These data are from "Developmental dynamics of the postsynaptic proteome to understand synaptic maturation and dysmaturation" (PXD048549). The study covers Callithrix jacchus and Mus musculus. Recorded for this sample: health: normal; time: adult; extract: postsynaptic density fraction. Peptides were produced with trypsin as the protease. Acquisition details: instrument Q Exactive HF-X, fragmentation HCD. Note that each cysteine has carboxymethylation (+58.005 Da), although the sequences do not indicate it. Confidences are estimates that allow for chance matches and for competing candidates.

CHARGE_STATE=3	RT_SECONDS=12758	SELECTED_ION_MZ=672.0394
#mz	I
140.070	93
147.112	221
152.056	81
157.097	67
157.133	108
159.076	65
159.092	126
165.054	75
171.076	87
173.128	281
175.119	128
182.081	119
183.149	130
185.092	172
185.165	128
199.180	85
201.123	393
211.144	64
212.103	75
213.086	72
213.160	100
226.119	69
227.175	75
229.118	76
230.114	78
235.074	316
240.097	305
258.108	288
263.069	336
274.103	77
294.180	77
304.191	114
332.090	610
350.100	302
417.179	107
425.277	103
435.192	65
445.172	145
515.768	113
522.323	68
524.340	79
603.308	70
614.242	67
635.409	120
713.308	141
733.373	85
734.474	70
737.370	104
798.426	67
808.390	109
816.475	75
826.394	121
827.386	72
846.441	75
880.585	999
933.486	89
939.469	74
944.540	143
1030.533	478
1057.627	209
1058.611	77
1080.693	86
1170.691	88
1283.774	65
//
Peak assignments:
y(1) 147.112
y(7) 816.475
y(8) 944.540
y(9) 1057.627
y(10) 1170.691
y(11) 1283.774
b(2) 230.114
b(2)-18 212.103
b(2)-17 213.086
b(6)-18 614.242
b(7)-18 713.308
b(8)-18 826.394
b(8)-17 827.386
b(9)-18 939.469
Matches:
#1 QTTGDEVLIIQDKLEAIK: highly likely
Monoisotopic mass: 2013.0994 Da; Precursor mass error: -1.5 ppm; Matched intensity: 16%; Backbone bonds with an ion: 7 of 17; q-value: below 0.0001; Stretches of unproven order: Q1-T2, T3-V7, D12-I17